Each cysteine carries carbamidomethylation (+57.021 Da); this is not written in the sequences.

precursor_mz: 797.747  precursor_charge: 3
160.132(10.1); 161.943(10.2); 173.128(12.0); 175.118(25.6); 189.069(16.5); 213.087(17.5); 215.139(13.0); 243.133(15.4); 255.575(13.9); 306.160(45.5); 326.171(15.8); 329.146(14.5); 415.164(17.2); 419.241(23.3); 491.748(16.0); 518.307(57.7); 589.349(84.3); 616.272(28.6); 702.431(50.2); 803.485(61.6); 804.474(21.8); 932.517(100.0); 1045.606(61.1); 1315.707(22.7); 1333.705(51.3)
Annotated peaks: y1 = 175.118; y2 = 306.160; y3 = 419.241; y4 = 518.307; y5 = 589.349; y6 = 702.431; y7 = 803.485; y8 = 932.517; y9 = 1045.606; b2 = 189.069; b7 = 616.272; y12-NH3 = 1315.707; TI internal = 215.139; EL internal = 243.133; GAAE internal = 329.146
Likeliest peptide: MGAAEGVAASTIGTELETLAVLMR
ID confidence: 90%
Other contenders: nothing close
PTMs: none
Molecular formula: C101H175N27O35S2
Calculated mass: 2390.2185 Da
Bond coverage: 11 of 23
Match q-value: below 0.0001
Protein match: Negative transcriptional regulator (SPO0269, Q5LX58)
Protein positions: 179-202
Species: Ruegeria pomeroyi
Order taken from the database: M1-G2, A3-V7, A8-E15

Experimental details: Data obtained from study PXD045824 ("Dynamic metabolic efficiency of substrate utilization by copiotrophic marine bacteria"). Species in the dataset: Alteromonas macleodii and Ruegeria pomeroyi DSS-3. Proteins were cut into peptides with trypsin. Spectra from Orbitrap Fusion.